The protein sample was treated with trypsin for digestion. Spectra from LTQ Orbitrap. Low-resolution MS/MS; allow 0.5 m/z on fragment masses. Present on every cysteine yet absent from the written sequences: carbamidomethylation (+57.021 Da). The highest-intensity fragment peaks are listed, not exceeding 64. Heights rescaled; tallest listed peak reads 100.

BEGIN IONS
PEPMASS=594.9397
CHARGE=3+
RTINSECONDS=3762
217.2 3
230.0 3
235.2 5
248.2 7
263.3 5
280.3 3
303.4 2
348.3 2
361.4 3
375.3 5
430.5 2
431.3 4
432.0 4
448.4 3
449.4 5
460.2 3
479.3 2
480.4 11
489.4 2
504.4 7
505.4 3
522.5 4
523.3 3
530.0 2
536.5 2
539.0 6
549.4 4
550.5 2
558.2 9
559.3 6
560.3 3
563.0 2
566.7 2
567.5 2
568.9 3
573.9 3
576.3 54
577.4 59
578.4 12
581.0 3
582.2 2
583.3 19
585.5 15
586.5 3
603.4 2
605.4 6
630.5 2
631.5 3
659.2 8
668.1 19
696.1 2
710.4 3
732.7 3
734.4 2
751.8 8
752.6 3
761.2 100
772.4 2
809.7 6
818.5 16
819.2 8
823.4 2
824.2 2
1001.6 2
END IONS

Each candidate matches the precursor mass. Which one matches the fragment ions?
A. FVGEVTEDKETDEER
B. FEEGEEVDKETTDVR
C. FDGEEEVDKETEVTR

C
The matched b and y ions number 3 for A, 1 for B and 16 for C.

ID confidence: firm
Ion assignments: y4 = 504.4 | y5 = 605.4 | y6 = 734.4 | y8²⁺ = 489.4 | y9²⁺ = 539.0 | y10²⁺ = 603.4 | y11²⁺ = 668.1 | y13²⁺ = 761.2 | y14²⁺ = 818.5 | b2 = 263.3 | b4 = 449.4 | y8-H2O²⁺ = 480.4 | b4-H2O = 431.3 | y4 isotope = 505.4